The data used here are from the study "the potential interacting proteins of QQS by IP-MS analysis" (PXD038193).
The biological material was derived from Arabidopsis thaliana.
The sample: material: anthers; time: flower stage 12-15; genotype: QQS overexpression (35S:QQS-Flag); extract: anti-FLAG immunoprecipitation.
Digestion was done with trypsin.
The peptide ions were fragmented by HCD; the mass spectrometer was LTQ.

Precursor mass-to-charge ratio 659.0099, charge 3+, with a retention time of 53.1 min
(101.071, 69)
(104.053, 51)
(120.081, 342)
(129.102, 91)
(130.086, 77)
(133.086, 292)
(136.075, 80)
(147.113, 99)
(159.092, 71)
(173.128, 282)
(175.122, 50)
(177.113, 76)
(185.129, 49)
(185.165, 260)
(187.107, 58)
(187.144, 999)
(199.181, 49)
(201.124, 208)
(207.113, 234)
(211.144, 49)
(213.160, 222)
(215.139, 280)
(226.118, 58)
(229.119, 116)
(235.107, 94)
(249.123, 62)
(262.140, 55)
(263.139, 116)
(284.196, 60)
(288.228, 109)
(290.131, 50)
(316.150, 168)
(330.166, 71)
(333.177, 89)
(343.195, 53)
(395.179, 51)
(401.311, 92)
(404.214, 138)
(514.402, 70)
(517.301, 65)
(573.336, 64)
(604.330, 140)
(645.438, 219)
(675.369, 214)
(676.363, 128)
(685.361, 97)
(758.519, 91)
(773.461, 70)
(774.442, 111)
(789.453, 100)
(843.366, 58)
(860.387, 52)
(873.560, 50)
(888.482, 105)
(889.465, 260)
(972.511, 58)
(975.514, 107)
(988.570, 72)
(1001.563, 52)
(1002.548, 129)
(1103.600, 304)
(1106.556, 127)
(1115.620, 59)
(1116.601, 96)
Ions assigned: 147.113 y1+ | 262.140 y2+ | 333.177 y3+ | 404.214 y4+ | 517.301 y5+ | 604.330 y6+ | 675.369 y7+ | 774.442 y8+ | 889.465 y9+ | 1002.548 y10+ | 1115.620 y11+ | 235.107 b2+ | 860.387 b9+ | 129.102 y1-H2O+ | 130.086 y1-NH3+ | 316.150 y3-NH3+ | 843.366 b9-NH3+ | 207.113 a2+ | 101.071 Q immonium | 120.081 F immonium
Best hit: SFNSGPQAALLDVASIAADK
Probability: 0.99
Formula: C86H139N23O30 | Monoisotopic mass: 1974.0058 Da | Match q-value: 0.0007 | Precursor neutral mass: 1974.008 Da | Specificity: one end was not made by the enzyme | Order taken from the database: S1-F2, N3-A9